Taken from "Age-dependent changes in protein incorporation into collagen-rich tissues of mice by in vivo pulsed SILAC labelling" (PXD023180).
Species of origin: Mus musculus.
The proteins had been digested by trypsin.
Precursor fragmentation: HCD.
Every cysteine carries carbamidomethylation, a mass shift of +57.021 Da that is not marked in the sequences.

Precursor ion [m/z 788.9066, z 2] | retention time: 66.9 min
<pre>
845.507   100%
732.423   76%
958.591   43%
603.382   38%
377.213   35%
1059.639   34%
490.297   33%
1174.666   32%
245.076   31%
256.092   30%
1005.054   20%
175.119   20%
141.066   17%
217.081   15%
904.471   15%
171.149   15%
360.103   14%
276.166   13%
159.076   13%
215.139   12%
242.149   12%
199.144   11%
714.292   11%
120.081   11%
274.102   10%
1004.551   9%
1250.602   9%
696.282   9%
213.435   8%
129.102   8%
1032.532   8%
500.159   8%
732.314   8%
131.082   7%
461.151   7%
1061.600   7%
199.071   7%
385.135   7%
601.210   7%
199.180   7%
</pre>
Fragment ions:
m/z 175.119: y1 +R
m/z 276.166: y2 +T
m/z 377.213: y3 +T
m/z 490.297: y4 +L
m/z 603.382: y5 +I
m/z 732.423: y6 +E
m/z 845.507: y7 +I
m/z 958.591: y8 +L
m/z 1059.639: y9 +T
m/z 1174.666: y10 +D
m/z 159.076: b2 +GT
m/z 274.102: b3 +D
m/z 141.066: b2-H2O
m/z 256.092: b3-H2O
m/z 385.135: b4-H2O
m/z 500.159: b5-H2O
m/z 601.210: b6-H2O
m/z 714.292: b7-H2O
m/z 131.082: a2
m/z 199.071: int. TD-H2O
m/z 215.139: int. TL
m/z 217.081: int. TD
m/z 245.076: int. DE
m/z 360.103: int. DED
m/z 461.151: int. TDED
Proposed peptide: GTDEDTLIEILTTR
Estimated probability: 0.99
Chemical formula: C66H113N17O27
Calculated mass: 1575.7992 Da
Error: -0.3 ppm
Share of listed intensity explained: 80%
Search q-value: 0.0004
Source protein: Annexin A1 (Anxa1, P10107)
Protein positions: 131-144
Organism: Mus musculus
Measured neutral mass: 1575.799 Da
Order not fixed by the main ion series: G1-T2